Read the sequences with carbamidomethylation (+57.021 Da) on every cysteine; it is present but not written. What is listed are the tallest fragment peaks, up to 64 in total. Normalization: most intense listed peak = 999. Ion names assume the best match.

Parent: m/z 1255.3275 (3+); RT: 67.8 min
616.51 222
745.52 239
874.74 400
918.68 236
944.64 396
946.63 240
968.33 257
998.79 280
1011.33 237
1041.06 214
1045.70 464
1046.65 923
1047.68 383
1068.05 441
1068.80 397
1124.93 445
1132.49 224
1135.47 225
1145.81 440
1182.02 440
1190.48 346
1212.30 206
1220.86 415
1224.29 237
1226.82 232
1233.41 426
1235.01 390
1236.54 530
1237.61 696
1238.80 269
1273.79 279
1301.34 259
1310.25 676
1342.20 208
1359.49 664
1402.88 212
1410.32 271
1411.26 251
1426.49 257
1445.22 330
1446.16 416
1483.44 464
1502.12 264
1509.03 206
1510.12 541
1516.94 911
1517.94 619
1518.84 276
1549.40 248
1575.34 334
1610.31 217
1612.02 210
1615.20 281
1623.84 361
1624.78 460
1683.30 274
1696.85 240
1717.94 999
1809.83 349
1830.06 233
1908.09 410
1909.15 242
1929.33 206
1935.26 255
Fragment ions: 616.51 -> y6, 745.52 -> y7 +E, 874.74 -> y8 +E, 1046.65 -> y10 +TA, 1145.81 -> y11 +V, 1402.88 -> y13 +QE, 1516.94 -> y14 +N, 1830.06 -> y17 +AEL, 1929.33 -> y18 +V, 1610.31 -> y30++, 998.79 -> b10, 1509.03 -> b15, 918.68 -> b18++ +VDL, 1935.26 -> b19 +V, 968.33 -> b19++, 1068.05 -> b21++ +AE, 1124.93 -> b22++ +L, 1182.02 -> b23++ +N, 1310.25 -> b25++ +QE, 1410.32 -> b27++ +VT, 1446.16 -> b28++ +A, 1624.78 -> b31++ +EEV, 1809.83 -> b35++, 1612.02 -> y15-H2O, 1301.34 -> b25-H2O++, 1047.68 -> y10 iso1, 1517.94 -> y14 iso1
Interpretation: LN[+0.9840]GGAMRVPTPNVSLVDLVAELNQEVTAEEVN[+0.9840]AALK [65%] or LN[+0.9840]GGAMRVPTPNVSLVDLVAELNQ[+0.9840]EVTAEEVNAALK [10%] or LN[+0.9840]GGAMRVPTPNVSLVDLVAELN[+0.9840]QEVTAEEVNAALK [5%]
Precursor neutral mass: 3762.961 Da

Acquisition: Sample from Bacillus subtilis subsp. subtilis str. 168. The sample: strain: 168 trp+; material: cells (intracellular proteins); extract: Lys-C digest; method: LTQ Orbitrap Elite, CID. The peptide ions were fragmented by CID. Expect fragment mass errors of up to 0.5 m/z.